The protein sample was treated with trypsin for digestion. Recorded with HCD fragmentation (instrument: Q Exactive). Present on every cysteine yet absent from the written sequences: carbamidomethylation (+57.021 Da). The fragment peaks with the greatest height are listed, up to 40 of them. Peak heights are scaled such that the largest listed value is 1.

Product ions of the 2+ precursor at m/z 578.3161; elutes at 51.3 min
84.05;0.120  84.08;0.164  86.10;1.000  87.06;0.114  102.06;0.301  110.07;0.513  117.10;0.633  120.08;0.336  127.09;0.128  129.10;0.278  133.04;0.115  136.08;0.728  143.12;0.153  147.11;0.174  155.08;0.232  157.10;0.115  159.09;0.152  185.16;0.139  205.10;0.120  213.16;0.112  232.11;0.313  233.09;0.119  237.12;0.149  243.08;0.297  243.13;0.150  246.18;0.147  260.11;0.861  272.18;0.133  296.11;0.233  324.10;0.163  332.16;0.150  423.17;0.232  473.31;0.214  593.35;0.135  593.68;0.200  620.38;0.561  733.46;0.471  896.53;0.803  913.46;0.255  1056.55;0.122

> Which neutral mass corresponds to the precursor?
It is 1154.618 Da, since (m/z − 1.00728) × 2 gives that value.

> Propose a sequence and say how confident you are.
VCYIFGGIVK - 99%

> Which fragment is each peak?
  147.11 y1
  246.18 y2
  473.31 y5
  620.38 y6
  733.46 y7
  896.53 y8
  1056.55 y9
  260.11 b2
  423.17 b3
  129.10 y1-H2O
  232.11 a2
  185.16 internal IV-CO
  213.16 internal IV
  296.11 internal CY-CO
  324.10 internal CY
  84.08 imm. K-NH3
  86.10 imm. L/I
  120.08 imm. F
  133.04 imm. C(cam)
  136.08 imm. Y

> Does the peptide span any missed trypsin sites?
No missed sites.

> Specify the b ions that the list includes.
b2 and b3.

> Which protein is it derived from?
GMP synthase (glutamine-hydrolyzing) (PSYICH_LOCUS12116, A0A9P0D1R1), residues 553 to 562.

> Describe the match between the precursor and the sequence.
Error +1.6 ppm vs. calculated m/z 578.3152.